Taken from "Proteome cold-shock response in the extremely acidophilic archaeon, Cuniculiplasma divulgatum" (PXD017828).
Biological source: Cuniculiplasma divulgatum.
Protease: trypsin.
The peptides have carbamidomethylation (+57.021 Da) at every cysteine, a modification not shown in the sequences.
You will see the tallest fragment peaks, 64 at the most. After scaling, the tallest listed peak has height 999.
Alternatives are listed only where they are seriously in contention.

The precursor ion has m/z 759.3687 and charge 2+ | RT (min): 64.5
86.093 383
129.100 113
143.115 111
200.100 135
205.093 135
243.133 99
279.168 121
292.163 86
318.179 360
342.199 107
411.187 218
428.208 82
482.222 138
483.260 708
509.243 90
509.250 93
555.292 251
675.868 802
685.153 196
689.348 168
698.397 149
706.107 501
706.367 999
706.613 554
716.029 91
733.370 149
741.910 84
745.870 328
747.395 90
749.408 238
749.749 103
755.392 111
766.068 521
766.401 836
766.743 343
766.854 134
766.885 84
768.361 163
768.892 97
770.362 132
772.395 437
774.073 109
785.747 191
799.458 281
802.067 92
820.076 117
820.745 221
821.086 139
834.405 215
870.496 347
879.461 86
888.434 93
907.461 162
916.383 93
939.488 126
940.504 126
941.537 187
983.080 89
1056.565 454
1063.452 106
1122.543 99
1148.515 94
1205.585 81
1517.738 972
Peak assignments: y5+ (555.292), y8+ +MDD (916.383), y9+ +F (1063.452), b2+ +EI (243.133), b3+ +V (342.199), prec+ (1517.738)
Candidate: EIVLFMDDPDAPR
Probability correct: 0.90
Mods: none; Theoretical neutral mass: 1516.7232 Da; Mass error: -0.2 ppm; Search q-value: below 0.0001; Observed mass: 1516.723 Da; Residues the ladder does not order: E1-I2, M6-D8, P9-R13